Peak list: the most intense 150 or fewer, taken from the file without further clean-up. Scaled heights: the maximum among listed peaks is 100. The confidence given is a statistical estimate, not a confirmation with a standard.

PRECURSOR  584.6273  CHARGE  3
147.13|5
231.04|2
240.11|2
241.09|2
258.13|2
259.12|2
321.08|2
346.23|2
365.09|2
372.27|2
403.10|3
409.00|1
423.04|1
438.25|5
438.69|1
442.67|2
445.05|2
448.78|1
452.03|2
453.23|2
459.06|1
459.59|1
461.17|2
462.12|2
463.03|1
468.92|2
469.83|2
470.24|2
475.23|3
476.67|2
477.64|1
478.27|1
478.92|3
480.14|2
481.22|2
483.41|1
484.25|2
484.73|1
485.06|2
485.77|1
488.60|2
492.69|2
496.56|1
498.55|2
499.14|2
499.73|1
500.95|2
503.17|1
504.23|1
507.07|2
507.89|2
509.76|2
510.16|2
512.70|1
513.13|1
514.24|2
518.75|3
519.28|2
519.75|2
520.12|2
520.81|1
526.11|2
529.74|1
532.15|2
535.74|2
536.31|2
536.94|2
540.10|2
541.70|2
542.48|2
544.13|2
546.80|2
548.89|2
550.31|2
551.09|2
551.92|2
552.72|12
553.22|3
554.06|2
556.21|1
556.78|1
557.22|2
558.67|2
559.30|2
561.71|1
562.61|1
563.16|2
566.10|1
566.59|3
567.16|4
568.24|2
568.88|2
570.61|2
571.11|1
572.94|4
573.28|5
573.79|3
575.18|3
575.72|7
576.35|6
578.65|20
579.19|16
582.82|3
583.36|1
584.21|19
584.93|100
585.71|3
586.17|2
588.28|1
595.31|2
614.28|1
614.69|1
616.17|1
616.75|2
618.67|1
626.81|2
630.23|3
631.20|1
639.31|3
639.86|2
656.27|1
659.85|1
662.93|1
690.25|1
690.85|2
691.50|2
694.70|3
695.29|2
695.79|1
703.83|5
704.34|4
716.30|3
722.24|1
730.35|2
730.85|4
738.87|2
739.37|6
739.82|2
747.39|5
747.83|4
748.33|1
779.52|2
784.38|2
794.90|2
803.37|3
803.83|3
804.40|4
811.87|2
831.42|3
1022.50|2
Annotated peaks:
147.13: y1 +K
346.23: y3 +AQ
475.23: y4 +E
588.28: y5 +L
716.30: y6 +Q
831.42: y7 +D
484.73: y8++ +H
548.89: y9++ +Q
626.81: y10++ +R
690.85: y11++ +Q
747.39: y12++ +L
811.87: y13++ +E
372.27: b3 +EEL
656.27: b5 +QR
784.38: b6 +Q
518.75: b8++ +HD
703.83: b11++ +QLE
739.37: b12++ +A
578.65: p-H2O+++
Suggested sequence: EELQRQHDQLEAQK
Conf.: 0.99
Runners-up: -
Modifications: none
Formula: C72H118N24O27
Theoretical neutral mass: 1750.8598 Da
Mass error: +0.1 ppm
Intensity explained: 15%
Bonds covered: 13 of 13
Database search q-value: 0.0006
Source protein: Nucleobindin-2 (NUCB2, P80303)
Location: 373-386
Taxon: Homo sapiens
Order not fixed by the main ion series: none

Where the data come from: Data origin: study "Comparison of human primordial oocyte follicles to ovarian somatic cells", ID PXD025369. Derived from Homo sapiens. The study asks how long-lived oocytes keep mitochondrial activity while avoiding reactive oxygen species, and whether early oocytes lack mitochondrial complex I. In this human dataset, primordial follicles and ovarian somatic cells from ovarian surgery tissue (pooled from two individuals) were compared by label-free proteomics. Digestion protease: trypsin. Note that the data were acquired on Orbitrap Eclipse with HCD fragmentation. Fragment masses are of low resolution, good to about 0.5 m/z.